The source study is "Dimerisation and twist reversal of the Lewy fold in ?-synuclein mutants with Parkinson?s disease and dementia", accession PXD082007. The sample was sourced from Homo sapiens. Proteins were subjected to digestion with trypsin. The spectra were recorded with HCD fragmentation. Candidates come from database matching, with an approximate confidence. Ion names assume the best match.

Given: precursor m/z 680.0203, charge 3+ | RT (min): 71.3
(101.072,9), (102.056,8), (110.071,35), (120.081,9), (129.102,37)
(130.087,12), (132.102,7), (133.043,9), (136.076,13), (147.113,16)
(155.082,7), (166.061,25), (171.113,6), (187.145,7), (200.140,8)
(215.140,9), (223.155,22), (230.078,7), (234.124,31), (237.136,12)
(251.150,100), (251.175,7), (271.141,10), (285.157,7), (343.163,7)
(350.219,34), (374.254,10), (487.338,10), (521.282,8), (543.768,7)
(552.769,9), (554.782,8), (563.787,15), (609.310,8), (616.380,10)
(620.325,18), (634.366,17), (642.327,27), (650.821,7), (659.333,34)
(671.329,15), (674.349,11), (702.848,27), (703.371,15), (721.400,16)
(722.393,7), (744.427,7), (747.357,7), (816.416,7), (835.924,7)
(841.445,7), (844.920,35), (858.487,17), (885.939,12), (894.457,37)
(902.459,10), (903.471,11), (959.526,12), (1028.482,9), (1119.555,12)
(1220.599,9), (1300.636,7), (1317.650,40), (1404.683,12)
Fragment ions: Q immonium = 101.072, E immonium = 102.056, H immonium = 110.071, y1-H2O+ = 129.102, y1-NH3+ = 130.087, C(cam) immonium = 133.043, y1+ = 147.113, y2-H2O+ = 200.140, a2+ = 223.155, int. HV = 237.136, b2+ = 251.150, int. VGN = 271.141, int. GNI = 285.157, b3+ = 350.219, y3+ = 374.254, y4+ = 487.338, b5+ = 521.282, y5+ = 616.380, b6+ = 634.366, y17+++ = 642.327, y11-NH3++ = 650.821, y11++ = 659.333, precursor-NH3+++ = 674.349, y12++ = 702.848, b7+ = 721.400, y6+ = 744.427, y14++ = 816.416, y15-H2O++ = 835.924, y7-NH3+ = 841.445, y15++ = 844.920, y7+ = 858.487, y16-NH3++ = 885.939, y16++ = 894.457, b9-NH3+ = 902.459, y8+ = 959.526, y9+ = 1119.555, y10+ = 1220.599, y11-NH3+ = 1300.636, y11+ = 1317.650, y12+ = 1404.683
Putative peptide: LHVGNISPTC[+57.0215]TNQELRAK
Match probability: 0.99
PTMs: carbamidomethylation on C10; Theoretical neutral mass: 2037.0426 Da; Mass error: -1.7 ppm; Explained intensity: 73%; Cleavages seen: 16 of 17; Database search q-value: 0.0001; Protein match: RNA-binding protein 4B (RBM4B, Q9BQ04); Protein positions: 80-97; Taxon: Homo sapiens; Neutral mass: 2037.039 Da; Residues the ladder does not order: R16-A17